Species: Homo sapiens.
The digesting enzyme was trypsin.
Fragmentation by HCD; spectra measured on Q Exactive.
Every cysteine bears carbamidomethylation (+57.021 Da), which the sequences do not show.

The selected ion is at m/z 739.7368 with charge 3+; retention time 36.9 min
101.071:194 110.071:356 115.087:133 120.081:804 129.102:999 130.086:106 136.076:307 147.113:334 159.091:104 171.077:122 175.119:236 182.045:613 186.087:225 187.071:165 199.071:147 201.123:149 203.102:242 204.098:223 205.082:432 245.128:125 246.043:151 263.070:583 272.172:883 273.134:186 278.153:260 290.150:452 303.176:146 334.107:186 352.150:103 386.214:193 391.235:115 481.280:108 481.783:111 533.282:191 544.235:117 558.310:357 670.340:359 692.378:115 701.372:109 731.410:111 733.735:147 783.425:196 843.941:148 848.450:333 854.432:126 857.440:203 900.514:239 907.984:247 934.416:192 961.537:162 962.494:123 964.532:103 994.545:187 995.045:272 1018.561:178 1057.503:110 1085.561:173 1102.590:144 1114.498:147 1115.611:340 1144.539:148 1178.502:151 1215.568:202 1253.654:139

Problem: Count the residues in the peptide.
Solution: Peptide length = 20 residues.

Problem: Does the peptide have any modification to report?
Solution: Modifications to report: none.

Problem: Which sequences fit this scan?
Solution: AAFIKAEKENPGLTQDIIMK
Chance of being right: 0.99

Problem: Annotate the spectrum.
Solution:
101.071  immonium Q
115.087  a2
120.081  immonium F
129.102  y1-H2O
130.086  y1-NH3
147.113  y1
278.153  y2
290.150  b3
391.235  y3
558.310  y10²⁺
692.378  y18³⁺
731.410  b7
733.735  p-H2O³⁺
843.941  y15²⁺
848.450  y7
857.440  b16²⁺
907.984  y16²⁺
961.537  y8
964.532  y17²⁺
1018.561  y9
1085.561  b10-NH3
1102.590  b10
1115.611  y10